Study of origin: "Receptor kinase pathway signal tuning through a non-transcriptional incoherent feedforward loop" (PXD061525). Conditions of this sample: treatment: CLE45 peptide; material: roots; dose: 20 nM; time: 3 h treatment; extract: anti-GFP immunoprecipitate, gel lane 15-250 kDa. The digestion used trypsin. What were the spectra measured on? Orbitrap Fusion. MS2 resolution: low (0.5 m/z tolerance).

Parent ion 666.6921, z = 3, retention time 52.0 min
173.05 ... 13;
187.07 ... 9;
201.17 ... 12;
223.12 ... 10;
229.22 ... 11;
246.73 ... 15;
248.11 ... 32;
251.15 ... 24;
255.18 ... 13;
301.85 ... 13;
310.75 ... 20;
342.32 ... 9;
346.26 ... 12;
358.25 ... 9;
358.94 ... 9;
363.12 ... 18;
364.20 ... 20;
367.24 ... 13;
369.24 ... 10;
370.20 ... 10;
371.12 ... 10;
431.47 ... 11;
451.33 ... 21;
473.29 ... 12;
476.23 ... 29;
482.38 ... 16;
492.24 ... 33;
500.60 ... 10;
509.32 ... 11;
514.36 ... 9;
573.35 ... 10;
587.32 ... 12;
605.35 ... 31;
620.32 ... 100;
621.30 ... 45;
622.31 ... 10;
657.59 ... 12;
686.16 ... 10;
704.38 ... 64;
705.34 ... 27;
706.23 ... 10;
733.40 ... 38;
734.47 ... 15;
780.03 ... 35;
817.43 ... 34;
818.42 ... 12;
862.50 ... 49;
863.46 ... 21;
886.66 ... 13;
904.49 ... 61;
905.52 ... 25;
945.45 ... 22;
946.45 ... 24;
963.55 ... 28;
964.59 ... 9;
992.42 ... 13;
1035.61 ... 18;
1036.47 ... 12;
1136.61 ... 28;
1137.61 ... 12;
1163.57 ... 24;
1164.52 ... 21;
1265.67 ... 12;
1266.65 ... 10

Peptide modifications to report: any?
No, nothing to report.

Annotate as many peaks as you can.
a2: 223.12
b4^2+: 246.73
y2: 248.11
b2: 251.15
b5^2+: 310.75
y3: 363.12
b3: 364.20
b6^2+: 367.24
b8-H2O^2+: 473.29
y4: 476.23
b8^2+: 482.38
b4: 492.24
y5-H2O: 587.32
y5: 605.35
b5: 620.32
b5 13C: 621.30
y6: 704.38
y6 13C: 705.34
b6: 733.40
b6 13C: 734.47
y7: 817.43
b7: 862.50
b7 13C: 863.46
y8: 904.49
y8 13C: 905.52
b8-H2O: 945.45
b8: 963.55
b8 13C: 964.59
y9: 1035.61
y9 13C: 1036.47
y10: 1136.61
y10 13C: 1137.61
b10-H2O: 1163.57
b10-H2O 13C: 1164.52
y11: 1265.67
y11 13C: 1266.65

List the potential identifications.
HILQQLETMSIVELDTK
Probability correct: 99%
Other possibilities: none